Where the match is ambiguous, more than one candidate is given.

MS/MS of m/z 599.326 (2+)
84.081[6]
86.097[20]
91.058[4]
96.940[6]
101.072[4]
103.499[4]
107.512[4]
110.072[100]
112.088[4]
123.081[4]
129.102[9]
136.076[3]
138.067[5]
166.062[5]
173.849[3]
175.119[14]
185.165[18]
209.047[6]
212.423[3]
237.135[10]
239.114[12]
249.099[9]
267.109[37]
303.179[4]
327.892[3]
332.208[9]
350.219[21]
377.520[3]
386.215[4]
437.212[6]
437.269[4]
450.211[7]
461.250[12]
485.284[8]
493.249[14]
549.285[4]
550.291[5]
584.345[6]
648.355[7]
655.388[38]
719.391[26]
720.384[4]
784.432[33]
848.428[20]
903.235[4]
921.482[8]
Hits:
#1 LVHEAVVM[Oxidation]QR, probability 99%
PTMs: oxidation on M8; Formula: C51H88N16O15S; Protein match: Large ribosomal subunit protein uL4 (rplD, A0A0K2G9L7); Protein positions: 32-41; Observed mass: 1196.637 Da; Termini: one end was not made by the enzyme; Residues whose order the peaks leave open: L1-V2
Assigned peaks: 175.119 -> y(1), 303.179 -> y(2), 450.211 -> y(3), 549.285 -> y(4), 648.355 -> y(5), 719.391 -> y(6), 848.428 -> y(7), 493.249 -> y(8)^2, 350.219 -> b(3), 550.291 -> b(5), 386.215 -> y(3)-CH4SO, 485.284 -> y(4)-CH4SO, 655.388 -> y(6)-CH4SO, 784.432 -> y(7)-CH4SO, 332.208 -> b(3)-H2O, 461.250 -> b(4)-H2O, 185.165 -> a(2), 237.135 -> int(VH), 239.114 -> int(HE-CO), 249.099 -> int(HE-H2O), 267.109 -> int(HE), 86.097 -> Imm-L/I, 101.072 -> Imm-Q, 110.072 -> Imm-H, 112.088 -> Imm-R-NH3

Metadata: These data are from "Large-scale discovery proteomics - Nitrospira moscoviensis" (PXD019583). Material from Nitrospira moscoviensis was analysed. Sample conditions: strain: M-1; genome: NZ_CP011801.1; material: cells; medium: NOB mineral salts medium with nitrite; setting: membrane bioreactor, steady state; extract: membrane protein fraction (DDM solubilised). The peptides result from digestion with trypsin. For these measurements the instrument was Q Exactive.